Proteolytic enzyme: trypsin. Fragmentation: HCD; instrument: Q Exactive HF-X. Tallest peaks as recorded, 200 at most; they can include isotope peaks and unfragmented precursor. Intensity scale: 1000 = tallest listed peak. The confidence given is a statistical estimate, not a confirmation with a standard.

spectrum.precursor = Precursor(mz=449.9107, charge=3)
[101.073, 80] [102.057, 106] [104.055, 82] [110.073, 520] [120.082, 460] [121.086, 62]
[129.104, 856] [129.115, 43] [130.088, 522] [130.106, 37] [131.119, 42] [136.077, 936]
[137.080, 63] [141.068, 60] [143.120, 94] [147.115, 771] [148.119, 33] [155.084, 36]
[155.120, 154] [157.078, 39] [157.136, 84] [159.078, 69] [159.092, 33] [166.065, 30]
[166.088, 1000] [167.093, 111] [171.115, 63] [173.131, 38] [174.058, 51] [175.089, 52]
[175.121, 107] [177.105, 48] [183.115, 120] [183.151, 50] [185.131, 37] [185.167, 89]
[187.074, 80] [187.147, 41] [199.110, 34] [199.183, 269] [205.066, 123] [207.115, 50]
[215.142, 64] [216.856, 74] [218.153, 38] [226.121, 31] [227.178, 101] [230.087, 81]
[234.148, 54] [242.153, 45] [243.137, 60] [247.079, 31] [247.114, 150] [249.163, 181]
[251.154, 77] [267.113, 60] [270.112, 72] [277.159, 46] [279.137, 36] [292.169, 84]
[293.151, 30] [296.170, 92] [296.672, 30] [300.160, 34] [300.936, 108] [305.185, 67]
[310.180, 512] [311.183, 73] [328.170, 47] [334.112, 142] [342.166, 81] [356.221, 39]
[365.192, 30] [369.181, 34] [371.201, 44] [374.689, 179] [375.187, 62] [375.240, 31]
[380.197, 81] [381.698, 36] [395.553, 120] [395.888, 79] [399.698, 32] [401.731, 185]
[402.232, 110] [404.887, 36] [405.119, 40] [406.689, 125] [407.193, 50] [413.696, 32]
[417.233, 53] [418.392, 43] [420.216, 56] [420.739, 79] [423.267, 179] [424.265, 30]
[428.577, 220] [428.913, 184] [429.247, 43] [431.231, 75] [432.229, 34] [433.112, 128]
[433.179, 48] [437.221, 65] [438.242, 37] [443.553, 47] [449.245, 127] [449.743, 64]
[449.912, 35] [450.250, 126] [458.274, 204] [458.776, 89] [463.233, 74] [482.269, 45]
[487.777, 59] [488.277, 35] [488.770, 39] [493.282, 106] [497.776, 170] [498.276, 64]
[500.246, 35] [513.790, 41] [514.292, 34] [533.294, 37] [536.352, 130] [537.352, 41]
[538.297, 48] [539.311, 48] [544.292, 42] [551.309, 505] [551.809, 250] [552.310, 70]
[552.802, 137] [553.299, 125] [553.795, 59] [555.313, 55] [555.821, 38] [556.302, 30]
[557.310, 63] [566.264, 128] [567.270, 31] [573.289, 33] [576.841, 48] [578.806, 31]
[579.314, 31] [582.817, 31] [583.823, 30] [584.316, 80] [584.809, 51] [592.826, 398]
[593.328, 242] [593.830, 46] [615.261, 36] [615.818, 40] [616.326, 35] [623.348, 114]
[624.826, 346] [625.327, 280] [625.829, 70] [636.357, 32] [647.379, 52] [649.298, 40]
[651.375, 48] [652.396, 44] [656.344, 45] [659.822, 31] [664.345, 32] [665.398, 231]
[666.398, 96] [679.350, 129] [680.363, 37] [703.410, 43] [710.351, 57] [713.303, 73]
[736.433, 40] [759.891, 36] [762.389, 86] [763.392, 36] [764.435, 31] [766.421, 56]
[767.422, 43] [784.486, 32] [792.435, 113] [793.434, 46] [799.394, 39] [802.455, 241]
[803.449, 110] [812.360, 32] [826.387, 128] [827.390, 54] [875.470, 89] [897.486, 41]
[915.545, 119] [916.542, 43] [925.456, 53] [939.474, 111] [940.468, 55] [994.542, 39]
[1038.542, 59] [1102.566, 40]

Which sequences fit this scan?
VM[+15.9949]GELHEILYK [almost certain]

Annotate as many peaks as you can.
102.057 imm. E
104.055 imm. M
110.073 imm. H
129.104 y1-H2O
130.088 y1-NH3
130.106 y1-H2O 13C
136.077 imm. Y
137.080 imm. Y 13C
147.115 y1
148.119 y1 13C
159.078 int. GE-CO
183.115 b2-CH4SO
187.074 int. GE
199.183 int. IL-CO
205.066 int. M[+15.9949]G
215.142 int. EL-CO
227.178 int. IL
243.137 int. EL
247.114 b2
249.163 int. LY-CO
251.154 int. LH
267.113 int. HE
277.159 int. LY
292.169 y2-H2O
293.151 y2-NH3
300.160 int. GEL
310.180 y2
311.183 y2 13C
334.112 int. M[+15.9949]GE
342.166 b6²⁺
356.221 int. EIL
369.181 b4-CH4SO
380.197 int. ELH
401.731 y6²⁺
402.232 y6²⁺ 13C
406.689 b7²⁺
407.193 b7²⁺ 13C
423.267 y3
428.577 prec-CH4SO³⁺
428.913 prec-CH4SO³⁺ 13C
429.247 prec-CH4SO³⁺ 13C2
433.179 b4
437.221 int. GELH
449.912 prec³⁺
458.274 y7²⁺
458.776 y7²⁺ 13C
463.233 b8²⁺
482.269 b5-CH4SO
493.282 int. LHEI
513.790 y8-H2O²⁺
514.292 y8-H2O²⁺ 13C
536.352 y4
537.352 y4 13C
551.309 y9²⁺
551.809 y9²⁺ 13C
552.310 y9²⁺ 13C2
592.826 y10-CH4SO²⁺
593.328 y10-CH4SO²⁺ 13C
593.830 y10-CH4SO²⁺ 13C2
615.818 y10-H2O²⁺
624.826 y10²⁺
625.327 y10²⁺ 13C
625.829 y10²⁺ 13C2
647.379 y5-H2O
665.398 y5
666.398 y5 13C
802.455 y6
915.545 y7
916.542 y7 13C
925.456 b8
1038.542 b9